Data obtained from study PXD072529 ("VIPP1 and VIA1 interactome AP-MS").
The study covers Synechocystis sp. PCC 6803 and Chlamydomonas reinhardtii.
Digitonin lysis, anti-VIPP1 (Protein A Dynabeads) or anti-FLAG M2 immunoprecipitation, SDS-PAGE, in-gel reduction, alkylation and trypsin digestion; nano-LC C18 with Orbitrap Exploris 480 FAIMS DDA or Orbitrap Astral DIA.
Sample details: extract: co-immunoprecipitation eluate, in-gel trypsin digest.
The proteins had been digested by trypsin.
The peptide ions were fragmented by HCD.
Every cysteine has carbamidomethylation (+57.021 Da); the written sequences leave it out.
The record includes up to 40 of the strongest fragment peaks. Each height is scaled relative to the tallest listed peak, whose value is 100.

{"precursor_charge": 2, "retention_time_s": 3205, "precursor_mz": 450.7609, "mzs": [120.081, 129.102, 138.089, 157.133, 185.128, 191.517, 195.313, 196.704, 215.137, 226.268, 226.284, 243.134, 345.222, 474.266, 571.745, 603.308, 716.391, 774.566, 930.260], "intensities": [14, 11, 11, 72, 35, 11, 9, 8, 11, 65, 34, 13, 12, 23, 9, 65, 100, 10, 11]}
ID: ALLEEGIR
Confidence in the match: near certain, 98%
Other contenders: none in contention
Precursor error: -0.4 ppm
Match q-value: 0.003
From protein: PRP1 splicing factor N-terminal domain-containing protein (CHLRE_14g633650v5, A0A2K3CYX5)
Location: 699-706
Organism: Chlamydomonas reinhardtii
Neutral mass: 899.507 Da
Residues the ladder does not order: A1-L2, G6-R8
Matched peaks: y3 = 345.222; y4 = 474.266; y5 = 603.308; y6 = 716.391; b2 = 185.128; a2 = 157.133; int. LE-CO = 215.137; int. LE = 243.134